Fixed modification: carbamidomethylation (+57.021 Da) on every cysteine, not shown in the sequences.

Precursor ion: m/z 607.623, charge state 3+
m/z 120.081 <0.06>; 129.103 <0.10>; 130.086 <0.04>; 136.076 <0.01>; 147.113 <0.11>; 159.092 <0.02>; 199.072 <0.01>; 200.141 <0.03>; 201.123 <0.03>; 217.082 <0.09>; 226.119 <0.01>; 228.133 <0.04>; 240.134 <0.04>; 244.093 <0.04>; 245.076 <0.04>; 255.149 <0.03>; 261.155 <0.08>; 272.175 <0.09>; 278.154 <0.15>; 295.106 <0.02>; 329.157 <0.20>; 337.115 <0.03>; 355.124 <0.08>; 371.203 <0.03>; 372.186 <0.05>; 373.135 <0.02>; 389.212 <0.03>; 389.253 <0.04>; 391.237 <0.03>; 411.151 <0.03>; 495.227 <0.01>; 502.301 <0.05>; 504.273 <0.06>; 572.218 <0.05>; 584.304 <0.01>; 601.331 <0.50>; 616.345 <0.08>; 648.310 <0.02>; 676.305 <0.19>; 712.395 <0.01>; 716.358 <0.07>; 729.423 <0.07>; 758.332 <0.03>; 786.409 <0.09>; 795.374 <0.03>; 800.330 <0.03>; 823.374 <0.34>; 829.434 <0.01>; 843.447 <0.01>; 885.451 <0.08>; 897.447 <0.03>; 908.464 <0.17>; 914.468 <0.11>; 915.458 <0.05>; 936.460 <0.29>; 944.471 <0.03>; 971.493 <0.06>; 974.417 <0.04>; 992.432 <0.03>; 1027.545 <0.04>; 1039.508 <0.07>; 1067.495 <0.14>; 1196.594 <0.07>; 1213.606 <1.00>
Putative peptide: EKYPEETDLDPDITR - fairly high, 90%
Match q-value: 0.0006; Protein match: Maestro heat-like repeat-containing protein family member 1 (LOC113506907, A0A7E5WZ73); Location: 1598-1612; Organism: Trichoplusia ni; Order not shown by the fragments: E1-T7, I13-R15
Marked peaks: y5+ at 601.331, y6+ at 716.358, y4+ at 504.273, y3+ at 389.253, b8-H2O+ at 974.417, b2-H2O+ at 240.134, b8+ at 992.432, b6-H2O+ at 758.332, y8+ at 944.471, Y immonium at 136.076, y7+ at 829.434, y5-NH3+ at 584.304

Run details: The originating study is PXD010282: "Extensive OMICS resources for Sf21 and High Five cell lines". Species in the dataset: Spodoptera frugiperda and Trichoplusia ni. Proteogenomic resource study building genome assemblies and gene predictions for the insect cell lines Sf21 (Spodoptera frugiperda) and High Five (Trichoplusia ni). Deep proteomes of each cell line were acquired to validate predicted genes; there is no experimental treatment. Recorded for this sample: strain: High Five; material: cells; extract: tryptic peptides, high pH reversed-phase prefractionated; method: MaxQuant Andromeda peak list, HCD FTMS. The proteins underwent trypsin digestion. The peak lists were processed by MaxQuant, which moves fragments of known charge to their 1+ m/z.